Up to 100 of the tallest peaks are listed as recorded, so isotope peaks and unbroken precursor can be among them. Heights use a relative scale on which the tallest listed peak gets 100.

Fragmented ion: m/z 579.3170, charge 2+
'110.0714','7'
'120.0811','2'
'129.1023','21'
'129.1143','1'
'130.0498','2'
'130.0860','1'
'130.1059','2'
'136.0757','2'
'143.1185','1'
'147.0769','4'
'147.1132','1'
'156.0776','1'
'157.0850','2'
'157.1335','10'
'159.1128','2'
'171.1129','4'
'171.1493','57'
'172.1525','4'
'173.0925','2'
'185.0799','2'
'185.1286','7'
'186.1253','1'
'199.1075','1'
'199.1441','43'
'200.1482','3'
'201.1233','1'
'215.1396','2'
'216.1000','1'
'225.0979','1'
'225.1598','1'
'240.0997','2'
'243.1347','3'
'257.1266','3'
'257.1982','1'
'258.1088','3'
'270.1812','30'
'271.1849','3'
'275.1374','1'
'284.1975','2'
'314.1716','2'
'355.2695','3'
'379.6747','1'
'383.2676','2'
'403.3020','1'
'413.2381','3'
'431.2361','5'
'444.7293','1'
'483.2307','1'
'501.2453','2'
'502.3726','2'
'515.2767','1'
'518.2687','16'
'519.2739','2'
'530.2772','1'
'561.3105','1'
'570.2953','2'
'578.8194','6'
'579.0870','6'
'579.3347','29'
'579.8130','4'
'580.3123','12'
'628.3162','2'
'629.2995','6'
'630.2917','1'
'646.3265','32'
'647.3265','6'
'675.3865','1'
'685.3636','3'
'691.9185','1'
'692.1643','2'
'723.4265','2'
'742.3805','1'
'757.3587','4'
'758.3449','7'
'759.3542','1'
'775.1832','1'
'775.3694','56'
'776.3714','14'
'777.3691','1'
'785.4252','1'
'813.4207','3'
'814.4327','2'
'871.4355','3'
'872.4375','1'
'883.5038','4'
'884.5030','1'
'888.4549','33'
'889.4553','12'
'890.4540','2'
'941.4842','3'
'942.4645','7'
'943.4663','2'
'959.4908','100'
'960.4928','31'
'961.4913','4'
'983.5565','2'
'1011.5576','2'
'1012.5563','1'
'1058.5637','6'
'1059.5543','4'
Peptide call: VVALEQSRQQ (confident)
Elemental formula: C48H84N16O17
Calculated monoisotopic mass: 1156.6200 Da
Precursor mass error: -0.5 ppm
Intensity explained: 79%
Bond coverage: 9 of 9
Protein match: Phosphomevalonate kinase (PMVK, Q15126)
Protein positions: 131-140
Species: Homo sapiens
Observed mass: 1156.619 Da
Residues whose order the peaks leave open: none
Marked peaks: 959.4908 -> y8, 171.1493 -> a2, 775.3694 -> y6, 199.1441 -> b2, 888.4549 -> y7, 646.3265 -> y5, 960.4928 -> y8 iso1, 270.1812 -> b3, 518.2687 -> y4, 776.3714 -> y6 iso1, 889.4553 -> y7 iso1, 157.1335 -> int AL-28, 185.1286 -> int AL, 942.4645 -> y8-17, 758.3449 -> y6-17, 647.3265 -> y5 iso1, 629.2995 -> y5-17, 1058.5637 -> y9, 431.2361 -> y3, 757.3587 -> y6-18, 172.1525 -> a2 iso1, 961.4913 -> y8 iso2, 147.0769 -> y1, 171.1129 -> int VA, 883.5038 -> b8, 355.2695 -> a4, 200.1482 -> b2 iso1, 257.1266 -> y2-18, 413.2381 -> int VALE, 271.1849 -> b3 iso1, 941.4842 -> y8-18, 243.1347 -> int LE, 258.1088 -> y2-17, 871.4355 -> y7-17, 314.1716 -> int ALE, 501.2453 -> y4-17, 1011.5576 -> b9, 215.1396 -> int LE-28, 519.2739 -> y4 iso1, 383.2676 -> b4, 943.4663 -> y8-17 iso1, 284.1975 -> int VAL, 628.3162 -> y5-18, 890.4540 -> y7 iso2, 130.0498 -> y1-17, 884.5030 -> b8 iso1, 872.4375 -> y7-17 iso1, 143.1185 -> int VA-28, 275.1374 -> y2, 129.1143 -> imm(R), 444.7293 -> y7^2, 1012.5563 -> b9 iso1, 216.1000 -> int QS, 759.3542 -> y6-17 iso1, 777.3691 -> y6 iso2, 379.6747 -> y6-17^2

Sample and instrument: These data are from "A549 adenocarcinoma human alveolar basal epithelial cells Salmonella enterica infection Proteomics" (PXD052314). Species in the dataset: Escherichia coli and Homo sapiens. The study asks whether proteasome-derived peptides act as antimicrobial defense peptides and how proteasome composition changes during bacterial infection. A549 lung epithelial cells were infected with Salmonella enterica for 1 or 4 hours in triplicate and analysed by whole-cell shotgun proteomics, peptidomics of proteasome-derived peptides (MAPP) and proteasome pull-down proteomics. Sample details: strain: A549; material: cells. The workflow contained no protease digestion step. The measurements used Orbitrap Exploris 480 as the mass spectrometer and HCD for fragmentation.